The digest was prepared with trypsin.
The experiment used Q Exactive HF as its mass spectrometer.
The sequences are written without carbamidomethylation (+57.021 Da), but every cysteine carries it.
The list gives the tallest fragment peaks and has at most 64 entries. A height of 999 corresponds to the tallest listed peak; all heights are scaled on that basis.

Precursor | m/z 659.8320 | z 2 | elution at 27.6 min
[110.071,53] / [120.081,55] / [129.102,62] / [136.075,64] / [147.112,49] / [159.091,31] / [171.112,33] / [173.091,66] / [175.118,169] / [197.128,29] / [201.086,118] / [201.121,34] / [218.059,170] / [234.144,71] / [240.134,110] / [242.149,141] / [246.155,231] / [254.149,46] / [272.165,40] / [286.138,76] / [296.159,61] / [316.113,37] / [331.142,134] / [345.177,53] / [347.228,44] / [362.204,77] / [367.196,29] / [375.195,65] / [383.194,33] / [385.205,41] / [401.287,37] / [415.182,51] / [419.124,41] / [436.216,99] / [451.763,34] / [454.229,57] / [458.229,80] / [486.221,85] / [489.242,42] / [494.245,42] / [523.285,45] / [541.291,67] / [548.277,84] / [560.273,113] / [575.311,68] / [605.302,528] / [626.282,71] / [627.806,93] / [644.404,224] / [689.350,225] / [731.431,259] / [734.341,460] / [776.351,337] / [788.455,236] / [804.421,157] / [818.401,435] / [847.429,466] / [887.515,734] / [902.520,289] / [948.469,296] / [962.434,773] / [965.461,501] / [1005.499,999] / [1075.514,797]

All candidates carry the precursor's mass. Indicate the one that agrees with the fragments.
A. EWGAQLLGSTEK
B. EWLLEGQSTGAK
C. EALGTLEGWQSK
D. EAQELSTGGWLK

Answer: C
The b and y ions that match come to 1 for A, 2 for B, 10 for C and 2 for D.

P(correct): 99%
Fragment assignments: y1-H2O (129.10), y1 (147.11), immonium W (159.09), a2 (173.09), b2 (201.09), y2 (234.14), int ALG (242.15), b3-H2O (296.16), y3-NH3 (345.18), y3 (362.20), b5-H2O (454.23), y9-H2O(2+) (494.25), y4 (548.28), y5 (605.30), y6 (734.34), y7 (847.43), y8 (948.47), y9 (1005.50)